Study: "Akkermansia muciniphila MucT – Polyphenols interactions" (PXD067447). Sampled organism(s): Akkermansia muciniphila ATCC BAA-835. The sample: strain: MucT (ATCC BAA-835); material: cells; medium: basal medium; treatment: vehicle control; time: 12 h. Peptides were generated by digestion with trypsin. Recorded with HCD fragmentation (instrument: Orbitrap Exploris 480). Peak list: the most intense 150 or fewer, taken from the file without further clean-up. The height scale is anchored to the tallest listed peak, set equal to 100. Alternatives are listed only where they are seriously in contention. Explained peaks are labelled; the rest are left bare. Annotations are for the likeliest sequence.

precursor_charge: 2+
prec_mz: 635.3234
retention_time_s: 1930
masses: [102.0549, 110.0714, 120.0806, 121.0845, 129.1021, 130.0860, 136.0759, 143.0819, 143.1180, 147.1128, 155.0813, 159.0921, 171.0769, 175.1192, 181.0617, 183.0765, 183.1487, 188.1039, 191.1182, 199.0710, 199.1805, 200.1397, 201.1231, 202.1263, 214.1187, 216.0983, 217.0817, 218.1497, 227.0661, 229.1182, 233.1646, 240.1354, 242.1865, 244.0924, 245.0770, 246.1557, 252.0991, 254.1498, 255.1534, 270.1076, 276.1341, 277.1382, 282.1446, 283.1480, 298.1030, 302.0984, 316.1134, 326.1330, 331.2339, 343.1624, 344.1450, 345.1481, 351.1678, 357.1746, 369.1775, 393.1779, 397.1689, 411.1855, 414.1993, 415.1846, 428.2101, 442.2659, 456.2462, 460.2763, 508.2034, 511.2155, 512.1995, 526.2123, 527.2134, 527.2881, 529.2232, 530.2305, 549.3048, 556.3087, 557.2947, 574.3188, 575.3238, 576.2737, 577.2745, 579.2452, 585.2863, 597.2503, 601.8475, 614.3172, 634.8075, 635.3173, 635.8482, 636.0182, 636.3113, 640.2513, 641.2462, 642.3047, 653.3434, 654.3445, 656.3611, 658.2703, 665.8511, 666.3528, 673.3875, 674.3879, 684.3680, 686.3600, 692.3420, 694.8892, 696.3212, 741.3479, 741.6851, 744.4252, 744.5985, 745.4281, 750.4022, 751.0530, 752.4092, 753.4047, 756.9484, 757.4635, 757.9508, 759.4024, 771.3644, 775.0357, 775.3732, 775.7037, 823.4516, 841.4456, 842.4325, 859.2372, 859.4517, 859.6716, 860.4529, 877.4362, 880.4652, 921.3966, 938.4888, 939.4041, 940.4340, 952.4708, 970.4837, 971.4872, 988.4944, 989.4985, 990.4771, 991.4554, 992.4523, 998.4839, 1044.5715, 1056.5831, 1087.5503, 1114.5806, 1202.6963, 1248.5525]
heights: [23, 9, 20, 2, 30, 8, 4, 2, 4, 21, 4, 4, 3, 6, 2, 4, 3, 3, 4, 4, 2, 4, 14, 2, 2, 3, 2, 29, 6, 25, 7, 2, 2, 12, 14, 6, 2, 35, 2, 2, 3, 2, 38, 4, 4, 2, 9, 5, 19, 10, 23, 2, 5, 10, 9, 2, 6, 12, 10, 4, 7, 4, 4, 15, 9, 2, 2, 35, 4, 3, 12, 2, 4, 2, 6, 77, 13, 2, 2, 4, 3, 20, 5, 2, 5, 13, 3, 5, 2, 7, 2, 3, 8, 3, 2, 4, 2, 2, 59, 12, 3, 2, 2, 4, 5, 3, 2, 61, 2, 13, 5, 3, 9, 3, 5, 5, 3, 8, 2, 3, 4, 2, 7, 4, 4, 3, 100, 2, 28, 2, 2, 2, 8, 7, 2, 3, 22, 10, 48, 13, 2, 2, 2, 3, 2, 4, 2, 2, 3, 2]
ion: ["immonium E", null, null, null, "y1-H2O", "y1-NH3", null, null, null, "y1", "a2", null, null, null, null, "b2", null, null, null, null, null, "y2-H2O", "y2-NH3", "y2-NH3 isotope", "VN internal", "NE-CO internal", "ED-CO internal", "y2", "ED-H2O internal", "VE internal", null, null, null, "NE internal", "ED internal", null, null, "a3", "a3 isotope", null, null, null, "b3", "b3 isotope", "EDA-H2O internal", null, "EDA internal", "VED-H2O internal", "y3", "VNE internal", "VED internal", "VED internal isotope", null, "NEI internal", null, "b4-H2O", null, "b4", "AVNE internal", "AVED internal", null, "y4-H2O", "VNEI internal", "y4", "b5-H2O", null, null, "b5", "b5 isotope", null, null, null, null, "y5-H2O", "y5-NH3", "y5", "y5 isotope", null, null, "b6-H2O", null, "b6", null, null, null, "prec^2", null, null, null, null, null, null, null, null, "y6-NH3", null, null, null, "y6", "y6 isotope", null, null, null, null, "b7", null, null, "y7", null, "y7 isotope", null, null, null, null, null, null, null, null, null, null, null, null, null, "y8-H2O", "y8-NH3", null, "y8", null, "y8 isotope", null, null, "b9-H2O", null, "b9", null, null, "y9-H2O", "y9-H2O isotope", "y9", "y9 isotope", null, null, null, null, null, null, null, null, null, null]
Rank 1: [-17.0265]-QAVEDAVNEIAK (very strong, 99%)
Calculated mass: 1268.6248 Da; Mass error: +5.8 ppm; Bond coverage: 10 of 11; Protein match: Large ribosomal subunit protein uL5 (rplE, B2UQM3); Position in protein: 50-61; Species: Akkermansia muciniphila; Observed mass: 1268.632 Da